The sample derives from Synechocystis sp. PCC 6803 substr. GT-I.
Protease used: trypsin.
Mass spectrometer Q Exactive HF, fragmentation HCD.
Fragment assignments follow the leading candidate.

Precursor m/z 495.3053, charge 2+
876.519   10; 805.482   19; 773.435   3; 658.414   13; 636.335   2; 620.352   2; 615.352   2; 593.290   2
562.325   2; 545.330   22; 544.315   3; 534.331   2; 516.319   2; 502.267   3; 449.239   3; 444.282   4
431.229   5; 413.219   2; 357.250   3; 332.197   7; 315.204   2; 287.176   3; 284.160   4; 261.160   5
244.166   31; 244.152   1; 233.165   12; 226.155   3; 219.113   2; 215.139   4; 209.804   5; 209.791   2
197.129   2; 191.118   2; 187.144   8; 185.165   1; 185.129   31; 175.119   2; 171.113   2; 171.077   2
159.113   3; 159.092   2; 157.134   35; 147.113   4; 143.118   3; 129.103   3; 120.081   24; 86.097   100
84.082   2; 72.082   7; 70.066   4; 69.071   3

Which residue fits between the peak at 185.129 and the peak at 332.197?
The gap amounts to 147.068; the matching residue is phenylalanine (F) at residue mass 147.068.

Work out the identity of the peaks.
70.07 = imm(P), 84.08 = imm(K-NH3), 86.10 = imm(L/I), 120.08 = imm(F), 129.10 = y1-H2O, 147.11 = y1, 157.13 = a2, 185.13 = b2, 187.14 = internal IT-CO, 191.12 = internal AF-CO, 197.13 = internal IT-H2O, 215.14 = internal IT, 219.11 = internal AF, 226.16 = y2-H2O, 233.17 = internal FI-CO, 244.17 = y2, 261.16 = internal FI, 332.20 = b3, 357.25 = y3, 444.28 = y4, 449.24 = internal FITS, 545.33 = y5, 615.35 = b6-H2O, 658.41 = y6, 805.48 = y7, 876.52 = y8

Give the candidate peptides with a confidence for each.
#1 IAFITSLPK, probability 99%

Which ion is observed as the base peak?
m/z 86.097 is labelled imm(L/I), which refers to the immonium ion of leucine or isoleucine.

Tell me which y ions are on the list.
y1, y2, y3, y4, y5, y6, y7 and y8.